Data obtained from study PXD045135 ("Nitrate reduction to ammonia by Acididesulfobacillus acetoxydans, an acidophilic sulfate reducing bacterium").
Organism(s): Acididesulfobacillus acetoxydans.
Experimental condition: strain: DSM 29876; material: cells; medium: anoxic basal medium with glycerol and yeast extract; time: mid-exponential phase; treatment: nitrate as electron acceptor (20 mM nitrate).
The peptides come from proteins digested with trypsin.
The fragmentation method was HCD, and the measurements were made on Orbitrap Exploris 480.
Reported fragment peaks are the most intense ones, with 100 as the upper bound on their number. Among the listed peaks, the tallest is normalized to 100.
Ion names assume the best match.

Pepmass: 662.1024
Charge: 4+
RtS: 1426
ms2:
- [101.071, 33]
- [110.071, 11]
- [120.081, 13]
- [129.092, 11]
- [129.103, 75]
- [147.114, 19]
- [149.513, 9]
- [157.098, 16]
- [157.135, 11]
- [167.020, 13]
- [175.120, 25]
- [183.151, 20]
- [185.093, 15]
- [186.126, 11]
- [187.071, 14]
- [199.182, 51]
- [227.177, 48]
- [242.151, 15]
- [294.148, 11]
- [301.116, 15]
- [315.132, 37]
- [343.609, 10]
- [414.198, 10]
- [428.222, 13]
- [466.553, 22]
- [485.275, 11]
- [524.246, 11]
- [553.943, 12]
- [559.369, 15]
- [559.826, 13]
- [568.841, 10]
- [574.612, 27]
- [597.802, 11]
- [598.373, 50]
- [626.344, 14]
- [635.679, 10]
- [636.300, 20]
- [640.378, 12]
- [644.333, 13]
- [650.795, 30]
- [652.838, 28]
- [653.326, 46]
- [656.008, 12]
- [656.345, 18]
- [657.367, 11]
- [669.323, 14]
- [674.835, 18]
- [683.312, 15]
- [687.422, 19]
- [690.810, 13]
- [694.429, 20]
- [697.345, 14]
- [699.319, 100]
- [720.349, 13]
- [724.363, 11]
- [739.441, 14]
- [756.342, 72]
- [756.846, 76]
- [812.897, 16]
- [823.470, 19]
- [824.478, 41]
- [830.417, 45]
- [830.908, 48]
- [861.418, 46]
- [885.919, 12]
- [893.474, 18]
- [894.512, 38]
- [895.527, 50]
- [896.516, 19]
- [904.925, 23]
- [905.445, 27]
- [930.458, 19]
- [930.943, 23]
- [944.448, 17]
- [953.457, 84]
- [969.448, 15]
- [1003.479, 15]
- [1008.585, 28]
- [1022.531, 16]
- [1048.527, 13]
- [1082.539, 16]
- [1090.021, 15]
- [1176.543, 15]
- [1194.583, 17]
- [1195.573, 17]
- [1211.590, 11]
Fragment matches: 175.120 [y1] | 524.246 [y4] | 1048.527 [y9] | 1211.590 [y10] | 674.835 [y11++] | 724.363 [y12++] | 830.417 [y14++] | 553.943 [y14+++] | 930.458 [y16++] | 559.369 [b5] | 687.422 [b6] | 1194.583 [y10-NH3] | 597.802 [y10-NH3++] | 885.919 [y15-H2O++] | 485.275 [b9-NH3++] | 101.071 [immonium Q] | 110.071 [immonium H] | 120.081 [immonium F]
First choice: KFVALQVAEPDVHYAPVKEDAYR, good
Modified residues: none | Molecular formula: C122H185N31O35 | Intensity explained: 15% | From protein: CBS domain protein (DEACI_1908, A0A8S0WND8) | Protein positions: 67-89 | Order not fixed by the main ion series: K1-L5, A8-E9, P10-D11, A15-E19, D20-Y22